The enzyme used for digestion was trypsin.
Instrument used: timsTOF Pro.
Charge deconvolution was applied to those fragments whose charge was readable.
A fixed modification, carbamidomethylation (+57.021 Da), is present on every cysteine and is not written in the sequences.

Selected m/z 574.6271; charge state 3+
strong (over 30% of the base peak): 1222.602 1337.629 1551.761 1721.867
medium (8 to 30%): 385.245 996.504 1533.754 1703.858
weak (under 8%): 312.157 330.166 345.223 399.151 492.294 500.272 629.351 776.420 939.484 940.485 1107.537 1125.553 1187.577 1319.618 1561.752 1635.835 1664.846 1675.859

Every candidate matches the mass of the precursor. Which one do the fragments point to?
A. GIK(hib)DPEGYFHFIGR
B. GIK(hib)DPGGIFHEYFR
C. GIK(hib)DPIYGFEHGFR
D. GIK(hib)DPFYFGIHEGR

A, namely GIK(hib)DPEGYFHFIGR. The number of matched b and y ions is 13 for A, 7 for B, 7 for C and 7 for D.

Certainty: 0.90
Peak identities: 330.17 int(K(hib)D); 345.22 y_3+; 385.25 b_3+; 399.15 int(DPEG); 492.29 y_4+; 500.27 b_4+; 629.35 y_5+; 776.42 y_6+; 939.48 y_7+; 996.50 y_8+; 1107.54 y_9-H2O+; 1125.55 y_9+; 1222.60 y_10+; 1319.62 y_11-H2O+; 1337.63 y_11+; 1533.75 y_12-H2O+; 1551.76 y_12+; 1664.85 y_13+; 1721.87 parent+